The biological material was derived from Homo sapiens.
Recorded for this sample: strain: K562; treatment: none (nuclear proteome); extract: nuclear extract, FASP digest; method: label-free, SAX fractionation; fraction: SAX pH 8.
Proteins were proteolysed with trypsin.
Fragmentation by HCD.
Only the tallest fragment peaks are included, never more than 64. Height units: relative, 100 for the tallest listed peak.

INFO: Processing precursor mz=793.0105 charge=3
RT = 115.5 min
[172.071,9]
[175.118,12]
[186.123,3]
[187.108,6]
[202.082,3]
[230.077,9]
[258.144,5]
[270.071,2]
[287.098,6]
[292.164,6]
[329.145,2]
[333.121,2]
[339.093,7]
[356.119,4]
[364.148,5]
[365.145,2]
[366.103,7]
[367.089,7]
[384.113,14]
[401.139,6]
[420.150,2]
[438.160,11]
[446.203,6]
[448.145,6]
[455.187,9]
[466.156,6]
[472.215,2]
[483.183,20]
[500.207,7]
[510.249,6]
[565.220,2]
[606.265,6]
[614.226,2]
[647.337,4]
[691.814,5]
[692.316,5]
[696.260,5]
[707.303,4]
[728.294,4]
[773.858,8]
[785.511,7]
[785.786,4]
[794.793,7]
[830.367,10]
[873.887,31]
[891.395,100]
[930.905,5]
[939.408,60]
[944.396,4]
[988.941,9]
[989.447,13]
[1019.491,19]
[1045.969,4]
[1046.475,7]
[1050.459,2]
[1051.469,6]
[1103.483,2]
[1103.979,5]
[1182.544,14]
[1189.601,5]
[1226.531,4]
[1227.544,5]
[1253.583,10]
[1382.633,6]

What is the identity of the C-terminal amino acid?
Residue: arginine (R).

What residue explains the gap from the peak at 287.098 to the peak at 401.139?
A difference of 114.041 is observed; it matches asparagine (N), residue mass 114.043.

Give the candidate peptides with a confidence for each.
GNN[Deamidated]NVMSNYEAYKPSTGAMGDR - 0.90; GN[Deamidated]NNVMSNYEAYKPSTGAMGDR - 0.10
The doubt is over which residue is modified.

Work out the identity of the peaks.
172.071 b2
175.118 y1
202.082 internal-SN
230.077 internal-NN[Deamidated]
270.071 b3-NH3
287.098 b3
292.164 internal-YK
329.145 internal-N[Deamidated]NV
333.121 internal-MSN
364.148 internal-YEA
365.145 internal-SNY
384.113 b4-NH3
401.139 b4
446.203 y9^2+
472.215 a5
483.183 b5-NH3
500.207 b5
510.249 y10^2+
606.265 y6
614.226 b6-NH3
691.814 y13^2+
692.316 y13^2+ 13C
707.303 y7
830.367 y15^2+
873.887 y16^2+
891.395 y9
930.905 y17-NH3^2+
939.408 y17^2+
988.941 y18^2+
989.447 y18^2+ 13C
1019.491 y10
1045.969 y19^2+
1046.475 y19^2+ 13C
1103.483 y20^2+
1103.979 y20^2+ 13C
1182.544 y11
1253.583 y12
1382.633 y13